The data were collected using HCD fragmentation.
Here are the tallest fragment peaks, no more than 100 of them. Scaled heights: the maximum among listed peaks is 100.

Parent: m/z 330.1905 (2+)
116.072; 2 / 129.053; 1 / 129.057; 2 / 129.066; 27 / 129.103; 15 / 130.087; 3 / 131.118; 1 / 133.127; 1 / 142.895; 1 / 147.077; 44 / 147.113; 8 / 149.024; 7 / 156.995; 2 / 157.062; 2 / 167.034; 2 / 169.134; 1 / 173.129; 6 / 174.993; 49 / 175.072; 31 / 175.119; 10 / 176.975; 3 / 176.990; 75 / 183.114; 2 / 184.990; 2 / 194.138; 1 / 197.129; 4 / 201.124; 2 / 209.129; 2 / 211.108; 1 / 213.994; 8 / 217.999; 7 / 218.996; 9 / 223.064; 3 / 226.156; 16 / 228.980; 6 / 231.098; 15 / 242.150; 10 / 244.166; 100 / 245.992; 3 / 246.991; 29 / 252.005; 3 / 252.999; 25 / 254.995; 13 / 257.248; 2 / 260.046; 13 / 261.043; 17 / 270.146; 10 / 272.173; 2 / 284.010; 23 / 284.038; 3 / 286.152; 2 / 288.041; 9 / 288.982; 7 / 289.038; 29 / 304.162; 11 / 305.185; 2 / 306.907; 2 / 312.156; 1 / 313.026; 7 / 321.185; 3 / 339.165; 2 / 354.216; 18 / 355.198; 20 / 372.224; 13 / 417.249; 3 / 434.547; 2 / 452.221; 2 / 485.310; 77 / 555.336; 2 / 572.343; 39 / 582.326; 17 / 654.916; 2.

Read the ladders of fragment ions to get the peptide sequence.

Precursor record: m/z 330.1905 | charge 2+ | neutral mass 658.366 Da.

y ions: C-terminus first, starting mass water plus a proton (19.018):
y1 147.113: +128.095 = K
y2 244.166: +97.053 = P
y3 372.224: +128.058 = Q
y4 485.310: +113.086 = L/I
y5 572.343: +87.033 = S
MH+ exceeds the last y ion by 87.03, corresponding to S

The peptide SSLQPK is the match, with a theoretical mass of 658.365 Da. Telling L from I takes more than these masses.

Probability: 0.99
Assignments:
y(2) 244.166
y(4) 485.310
a(2) 147.077
y(5) 572.343
b(2) 175.072
y(3)-17 355.198
y(3)-18 354.216
y(2)-18 226.156
y(1)-18 129.103
y(3) 372.224
b(3)-18 270.146
y(1) 147.113
precursor-18^2 321.185
y(1)-17 130.087
b(2)-18 157.062